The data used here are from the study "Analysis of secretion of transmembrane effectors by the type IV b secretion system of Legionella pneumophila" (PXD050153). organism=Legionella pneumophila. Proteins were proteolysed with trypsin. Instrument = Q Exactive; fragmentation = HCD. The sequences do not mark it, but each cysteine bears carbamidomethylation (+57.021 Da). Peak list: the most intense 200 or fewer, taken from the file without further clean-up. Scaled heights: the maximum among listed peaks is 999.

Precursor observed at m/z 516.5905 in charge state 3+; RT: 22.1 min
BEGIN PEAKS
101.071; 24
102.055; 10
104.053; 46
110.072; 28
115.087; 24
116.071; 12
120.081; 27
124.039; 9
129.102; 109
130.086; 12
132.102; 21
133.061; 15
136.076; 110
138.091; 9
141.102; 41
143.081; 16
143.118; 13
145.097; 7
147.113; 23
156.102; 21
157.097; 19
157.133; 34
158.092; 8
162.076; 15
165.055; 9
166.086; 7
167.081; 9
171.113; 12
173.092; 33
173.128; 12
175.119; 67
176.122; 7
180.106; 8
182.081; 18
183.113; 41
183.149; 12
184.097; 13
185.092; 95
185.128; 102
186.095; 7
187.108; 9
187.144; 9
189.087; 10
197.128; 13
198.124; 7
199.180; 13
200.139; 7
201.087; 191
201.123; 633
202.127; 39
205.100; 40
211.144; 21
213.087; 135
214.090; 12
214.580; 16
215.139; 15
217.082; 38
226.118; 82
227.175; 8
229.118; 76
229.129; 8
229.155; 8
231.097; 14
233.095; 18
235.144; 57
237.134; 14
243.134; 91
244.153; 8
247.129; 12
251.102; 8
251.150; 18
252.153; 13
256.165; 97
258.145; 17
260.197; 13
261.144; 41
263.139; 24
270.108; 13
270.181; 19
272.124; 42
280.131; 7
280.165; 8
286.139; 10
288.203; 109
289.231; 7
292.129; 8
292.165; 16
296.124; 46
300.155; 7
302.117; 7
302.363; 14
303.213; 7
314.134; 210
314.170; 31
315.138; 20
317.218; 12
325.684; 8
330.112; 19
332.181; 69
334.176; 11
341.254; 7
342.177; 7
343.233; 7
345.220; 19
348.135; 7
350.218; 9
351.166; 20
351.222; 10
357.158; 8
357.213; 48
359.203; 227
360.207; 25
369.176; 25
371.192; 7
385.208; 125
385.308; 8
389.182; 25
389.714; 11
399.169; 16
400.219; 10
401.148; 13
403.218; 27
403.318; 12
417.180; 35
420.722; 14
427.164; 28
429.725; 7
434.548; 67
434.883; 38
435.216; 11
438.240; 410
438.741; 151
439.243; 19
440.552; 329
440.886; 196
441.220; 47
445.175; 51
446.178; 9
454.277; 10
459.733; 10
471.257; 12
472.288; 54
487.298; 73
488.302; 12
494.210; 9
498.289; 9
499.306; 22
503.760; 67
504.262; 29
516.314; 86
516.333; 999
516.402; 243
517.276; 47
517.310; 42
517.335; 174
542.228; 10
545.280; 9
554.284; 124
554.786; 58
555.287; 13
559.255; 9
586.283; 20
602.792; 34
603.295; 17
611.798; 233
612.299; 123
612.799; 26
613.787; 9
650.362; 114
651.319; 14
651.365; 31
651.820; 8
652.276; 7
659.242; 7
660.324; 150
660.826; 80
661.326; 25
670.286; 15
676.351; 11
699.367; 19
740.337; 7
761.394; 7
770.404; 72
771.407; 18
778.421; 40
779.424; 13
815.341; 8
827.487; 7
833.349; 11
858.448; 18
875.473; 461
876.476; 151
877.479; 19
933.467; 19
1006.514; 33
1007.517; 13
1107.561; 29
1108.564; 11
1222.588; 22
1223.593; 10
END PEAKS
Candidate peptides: {"DLPDTMPQYKPSR": 0.99}
PTMs: none
Theoretical neutral mass: 1546.7450 Da
Mass error: +3.0 ppm
Share of listed intensity explained: 56%
Bonds covered: 10 of 12
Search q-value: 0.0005
Organism: Legionella pneumophila
Observed mass: 1546.750 Da
Order taken from the database: D1-L2, P11-S12
Assignments: 101.071 immonium Q | 104.053 immonium M | 136.076 immonium Y | 157.097 PS-28 internal | 158.092 y1-17 | 167.081 PS-18 internal | 175.119 y1 | 176.122 y1+i | 180.106 y3^2 | 183.149 LP-28 internal | 185.092 PS internal | 186.095 PS internal+i | 189.087 DT-28 internal | 198.124 PQ-28 internal | 201.123 a2 | 202.127 a2+i | 205.100 TM-28 internal | 211.144 LP internal | 213.087 PD internal | 214.090 PD internal+i | 217.082 DT internal | 226.118 PQ internal | 229.118 b2 | 233.095 TM internal | 244.153 y4^2 | 292.129 QY internal | 292.165 YK internal | 296.124 PDT-18 internal | 314.134 PDT internal | 315.138 PDT internal+i | 325.684 y5^2 | 342.177 y3-17 | 357.158 MPQ internal | 359.203 y3 | 360.207 y3+i | 389.182 PQY internal | 389.714 y6^2 | 429.725 y7-17^2 | 438.240 y7^2 | 438.741 y7^2+i | 439.243 y7^2+2i | 440.552 y11^3 | 440.886 y11^3+i | 441.220 y11^3+2i | 445.175 PDTM internal | 446.178 PDTM internal+i | 487.298 y4 | 488.302 y4+i | 503.760 y8^2 | 504.262 y8^2+i | 517.276 PQYK internal | 542.228 PDTMP internal | 545.280 y9-18^2 | 554.284 y9^2 | 554.786 y9^2+i | 555.287 y9^2+2i | 602.792 y10-18^2 | 603.295 y10-18^2+i | 611.798 y10^2 | 612.299 y10^2+i | 612.799 y10^2+2i | 650.362 y5 | 651.319 y11-18^2 | 651.365 y5+i | 651.820 y11-18^2+i | 660.324 y11^2 | 660.826 y11^2+i | 661.326 y11^2+2i | 670.286 PDTMPQ internal | 761.394 y6-17 | 778.421 y6 | 779.424 y6+i | 858.448 y7-17 | 875.473 y7 | 876.476 y7+i | 877.479 y7+2i | 1006.514 y8 | 1007.517 y8+i | 1107.561 y9 | 1108.564 y9+i | 1222.588 y10 | 1223.593 y10+i